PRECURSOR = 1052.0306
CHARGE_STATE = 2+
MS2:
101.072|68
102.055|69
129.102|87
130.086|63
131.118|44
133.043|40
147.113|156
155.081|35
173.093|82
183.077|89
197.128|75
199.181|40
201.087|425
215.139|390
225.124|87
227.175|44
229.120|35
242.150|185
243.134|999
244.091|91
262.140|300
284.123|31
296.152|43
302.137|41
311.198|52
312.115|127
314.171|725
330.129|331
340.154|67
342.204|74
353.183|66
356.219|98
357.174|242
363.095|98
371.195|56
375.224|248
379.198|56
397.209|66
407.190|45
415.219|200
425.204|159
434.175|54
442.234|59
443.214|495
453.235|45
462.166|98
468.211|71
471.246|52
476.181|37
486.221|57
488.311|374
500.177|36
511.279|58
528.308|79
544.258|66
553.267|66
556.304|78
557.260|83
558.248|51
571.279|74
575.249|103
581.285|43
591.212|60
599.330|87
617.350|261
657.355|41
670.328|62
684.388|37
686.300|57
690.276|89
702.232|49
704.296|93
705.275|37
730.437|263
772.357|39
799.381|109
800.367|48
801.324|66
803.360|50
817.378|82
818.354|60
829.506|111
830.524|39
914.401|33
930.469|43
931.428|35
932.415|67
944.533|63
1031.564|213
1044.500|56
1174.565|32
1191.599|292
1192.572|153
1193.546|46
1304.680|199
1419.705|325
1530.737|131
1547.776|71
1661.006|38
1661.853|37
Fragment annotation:
243.134 → b2
314.171 → b3
443.214 → b4
201.087 → int(EA)
215.139 → a2
488.311 → y4
330.129 → int(EAE)
1419.705 → y12
262.140 → y2
1191.599 → y10
730.437 → y6
617.350 → y5
375.224 → y3
1031.564 → y9
415.219 → a4
1304.680 → y11
242.150 → int(LQ)
425.204 → b4-H2O
147.113 → y1
1530.737 → y13-NH3
829.506 → y7
799.381 → b7
363.095 → int(C[Carbamidomethyl]SD)
462.166 → int(C[Carbamidomethyl]SDV)
356.219 → int(LEL)
244.091 → int(QD)
183.077 → int(EA-H2O)
129.102 → y1-H2O
225.124 → b2-H2O
173.093 → int(EA-CO)
556.304 → b5
342.204 → int(VLE)
1547.776 → y13
102.055 → imm. E
101.072 → imm. Q
353.183 → int(ELQ-H2O)
130.086 → y1-NH3
944.533 → y8
486.221 → int(ELQD)
371.195 → int(ELQ)
471.246 → int(ELLD)
227.175 → int(LL)
302.137 → int(SDV)
133.043 → imm. C(cam)
199.181 → int(LL-CO)
476.181 → int(DIC[Carbamidomethyl]S)
229.120 → int(DI)
1174.565 → y10-NH3
284.123 → int(SDV-H2O)
Candidate peptides:
* IEAELQDIC[Carbamidomethyl]SDVLELLDK 0.99
Mods: carbamidomethylation on C9 | Elemental formula: C90H151N21O34S | Calculated monoisotopic mass: 2102.0453 Da | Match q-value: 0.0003 | Source protein: 14-3-3 protein beta/alpha (Ywhab, P35213) | Position in protein: 88-105 | Observed mass: 2102.047 Da | Stretches of unproven order: I1-E2

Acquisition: Sample organism: Rattus norvegicus. Sample details: material: primary hippocampal neurons, immunoprecipitate; time: 10 days in vitro. Protease used: trypsin. Recorded on Q Exactive HF-X. The software merged each recognised isotope cluster into one peak at charge 1.